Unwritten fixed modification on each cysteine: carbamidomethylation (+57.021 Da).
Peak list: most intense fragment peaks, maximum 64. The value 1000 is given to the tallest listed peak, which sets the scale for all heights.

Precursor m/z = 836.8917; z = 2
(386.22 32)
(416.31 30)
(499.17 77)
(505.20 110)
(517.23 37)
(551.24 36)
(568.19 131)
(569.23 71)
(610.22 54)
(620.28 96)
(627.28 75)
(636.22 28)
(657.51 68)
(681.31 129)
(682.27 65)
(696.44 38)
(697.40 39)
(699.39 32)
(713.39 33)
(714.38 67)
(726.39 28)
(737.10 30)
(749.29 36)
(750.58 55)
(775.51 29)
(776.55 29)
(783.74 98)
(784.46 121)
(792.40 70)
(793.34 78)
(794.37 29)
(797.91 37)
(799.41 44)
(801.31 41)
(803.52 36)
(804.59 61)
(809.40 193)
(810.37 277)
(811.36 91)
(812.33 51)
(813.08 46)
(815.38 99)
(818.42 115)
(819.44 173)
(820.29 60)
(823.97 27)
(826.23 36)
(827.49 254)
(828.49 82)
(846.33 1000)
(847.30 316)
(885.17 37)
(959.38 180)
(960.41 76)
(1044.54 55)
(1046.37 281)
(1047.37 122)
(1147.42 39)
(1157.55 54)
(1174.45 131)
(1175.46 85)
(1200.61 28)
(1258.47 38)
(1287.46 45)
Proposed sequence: AENALQSLPEDSNER 99%
Modifications: none
Molecular formula: C67H109N21O29
Calculated monoisotopic mass: 1671.7700 Da
Precursor error: -0.7 ppm
Intensity explained: 62%
Bonds covered: 9 of 14
Labelled peaks:
386.22  b4
499.17  b5
505.20  y4
610.22  b6-17
620.28  y5
627.28  b6
714.38  b7
749.29  y6
799.41  a8
801.31  y14(2+)
809.40  b8-18
810.37  b8-17
811.36  b8-17 13C
827.49  b8
828.49  b8 13C
846.33  y7
847.30  y7 13C
959.38  y8
960.41  y8 13C
1046.37  y9
1047.37  y9 13C
1157.55  y10-17
1174.45  y10
1175.46  y10 13C

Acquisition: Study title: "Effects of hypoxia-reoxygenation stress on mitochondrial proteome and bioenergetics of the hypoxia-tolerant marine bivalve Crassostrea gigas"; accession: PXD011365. Sample source (organism): Magallana gigas. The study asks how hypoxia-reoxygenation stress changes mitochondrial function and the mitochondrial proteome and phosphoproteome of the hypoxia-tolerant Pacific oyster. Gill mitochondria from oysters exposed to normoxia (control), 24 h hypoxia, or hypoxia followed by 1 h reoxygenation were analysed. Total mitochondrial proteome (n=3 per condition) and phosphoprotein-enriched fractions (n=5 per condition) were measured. Recorded for this sample: material: gill mitochondria; extract: phosphoprotein-enriched mitochondrial proteins. Digestion protease: trypsin. MS2 resolution: low (0.5 m/z tolerance).